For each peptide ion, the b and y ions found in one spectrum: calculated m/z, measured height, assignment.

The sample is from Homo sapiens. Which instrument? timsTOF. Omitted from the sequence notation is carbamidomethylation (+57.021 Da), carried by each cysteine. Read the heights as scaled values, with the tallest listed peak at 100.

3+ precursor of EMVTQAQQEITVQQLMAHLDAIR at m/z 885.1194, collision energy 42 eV
261.090 46 b2
474.267 54 y4
584.319 62 y10++
587.351 35 y5
589.265 59 b5
660.302 46 b6
697.882 24 y12++
724.410 37 y6
748.406 62 y13++
788.361 49 b7
795.447 57 y7
804.948 70 y14++
869.469 8 y15++
926.488 7 y8
933.499 47 y16++
997.528 100 y17++
1033.047 51 y18++
1039.572 50 y9
1147.600 34 y20++
1167.630 43 y10
1295.689 46 y11
1358.662 63 b12

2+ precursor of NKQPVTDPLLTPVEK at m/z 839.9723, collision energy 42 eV
243.145 19 b2
371.204 47 b3
375.224 16 y3
472.277 100 y4
567.325 26 b5
573.324 24 y5
686.408 35 y6
896.545 14 y8
1112.620 21 y10
1308.741 32 y12

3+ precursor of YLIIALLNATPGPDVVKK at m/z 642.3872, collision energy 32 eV
277.155 94 b2
390.239 65 b3
420.253 91 y8++
503.323 100 b4
574.360 54 b5
619.859 71 y12++
676.401 45 y13++
685.424 51 y6
687.444 51 b6
711.919 47 y14++
742.446 45 y7
768.461 89 y15++
825.003 71 y16++
839.499 68 y8
881.545 8 y17++
940.546 21 y9
985.608 57 b9
1011.583 22 y10
1125.626 42 y11

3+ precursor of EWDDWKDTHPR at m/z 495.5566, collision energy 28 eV
272.172 43 y2
377.204 65 y6++
409.231 29 y3
510.278 47 y4
527.757 100 y8++
585.270 78 y9++
625.305 60 y5
753.400 38 y6

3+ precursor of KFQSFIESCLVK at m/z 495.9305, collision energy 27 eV
491.261 63 b4
606.328 46 y5
638.330 79 b5
735.371 100 y6
751.414 50 b6
848.455 61 y7

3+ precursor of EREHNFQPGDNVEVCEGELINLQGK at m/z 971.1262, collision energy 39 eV
559.320 55 y5
776.842 92 b13++
813.364 19 b6
826.377 62 b14++
906.392 57 b15++
914.531 100 y8
941.422 54 b7
985.978 69 y18++
1050.007 47 y19++
1063.945 93 b18++
1100.595 39 y10
1210.524 37 b10
1234.051 40 b21++
1260.625 45 y11
1488.736 46 y13

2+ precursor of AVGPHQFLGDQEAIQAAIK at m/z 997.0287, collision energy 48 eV
260.197 70 y2
331.234 24 y3
402.271 53 y4
462.246 68 b5
530.330 64 y5
590.305 25 b6
643.414 81 y6
714.451 73 y7
737.373 65 b7
843.493 74 y8
850.457 45 b8
907.478 54 b9
971.552 100 y9
1022.505 85 b10
1086.579 48 y10
1143.600 35 y11
1150.564 33 b11
1350.644 21 b13
1591.786 8 b15

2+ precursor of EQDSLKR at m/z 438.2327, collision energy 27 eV
303.214 74 y2
416.298 100 y3
503.330 83 y4
618.357 42 y5
701.346 49 b6
746.416 54 y6

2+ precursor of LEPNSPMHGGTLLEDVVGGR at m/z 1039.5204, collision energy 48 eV
454.230 27 b4
487.299 100 y5
541.262 63 b5
963.435 41 b9
1020.457 35 b10
1172.627 45 y12
1537.779 40 y15

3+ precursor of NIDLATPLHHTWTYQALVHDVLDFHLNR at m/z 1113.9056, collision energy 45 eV
343.161 52 b3
628.330 70 b6
633.323 20 y10++
686.373 9 y5
1114.566 100 y18++
1128.580 36 y9
1265.639 25 y10
1356.693 49 y22++